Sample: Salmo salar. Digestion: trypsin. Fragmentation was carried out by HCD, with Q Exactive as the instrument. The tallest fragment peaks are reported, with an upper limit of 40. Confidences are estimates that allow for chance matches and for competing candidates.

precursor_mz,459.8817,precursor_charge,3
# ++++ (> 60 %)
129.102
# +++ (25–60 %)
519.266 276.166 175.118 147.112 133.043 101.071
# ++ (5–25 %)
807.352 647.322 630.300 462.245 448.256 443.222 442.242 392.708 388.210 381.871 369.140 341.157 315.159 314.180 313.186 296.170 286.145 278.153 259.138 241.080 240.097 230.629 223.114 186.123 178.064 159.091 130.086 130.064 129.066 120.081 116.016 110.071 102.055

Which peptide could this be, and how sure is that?
GKQEQC(cam)QGWTR
Confidence in the match: 0.99

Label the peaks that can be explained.
imm Q = 101.071, imm E = 102.055, imm C(cam) = 133.043, imm W = 159.091, y1 = 175.118, b2 = 186.123, y3-NH3++ = 223.114, y2-NH3 = 259.138, y2 = 276.166, b5++ = 286.145, b3-H2O = 296.170, b3 = 314.180, y5-H2O++ = 315.159, b4 = 443.222, y3 = 462.245, y4 = 519.266, y5-NH3 = 630.300, y5 = 647.322, y6 = 807.352